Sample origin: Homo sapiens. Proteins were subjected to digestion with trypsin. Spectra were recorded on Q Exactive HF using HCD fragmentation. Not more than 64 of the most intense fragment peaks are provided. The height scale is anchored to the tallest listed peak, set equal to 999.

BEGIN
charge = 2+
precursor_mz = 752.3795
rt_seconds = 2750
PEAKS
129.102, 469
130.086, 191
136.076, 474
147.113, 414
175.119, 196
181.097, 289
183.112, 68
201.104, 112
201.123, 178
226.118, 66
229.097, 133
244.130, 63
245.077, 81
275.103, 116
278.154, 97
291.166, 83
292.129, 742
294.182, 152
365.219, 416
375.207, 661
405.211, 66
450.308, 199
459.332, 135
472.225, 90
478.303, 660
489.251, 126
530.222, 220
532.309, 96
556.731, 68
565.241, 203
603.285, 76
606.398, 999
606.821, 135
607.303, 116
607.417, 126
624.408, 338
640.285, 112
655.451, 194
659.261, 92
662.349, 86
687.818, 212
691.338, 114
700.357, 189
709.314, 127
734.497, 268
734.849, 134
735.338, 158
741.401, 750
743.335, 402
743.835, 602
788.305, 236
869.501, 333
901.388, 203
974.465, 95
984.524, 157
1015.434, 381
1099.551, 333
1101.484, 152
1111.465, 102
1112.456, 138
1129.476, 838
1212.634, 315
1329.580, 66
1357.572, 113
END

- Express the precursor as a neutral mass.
  Mass (neutral) 1502.744 Da, computed as (m/z − 1.00728) × 2.

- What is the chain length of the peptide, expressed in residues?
  12 residues.

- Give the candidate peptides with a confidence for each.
  1) YQIDDKPNNQIR (confidence 0.99)

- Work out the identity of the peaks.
  136.076 immonium Y, 175.119 y1, 275.103 b2-NH3, 292.129 b2, 405.211 b3, 606.821 y10++, 741.401 y6, 869.501 y7, 974.465 b8, 984.524 y8, 1099.551 y9, 1212.634 y10

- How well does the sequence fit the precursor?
  Using the theoretical m/z of 752.3812, one obtains an error of -2.2 ppm.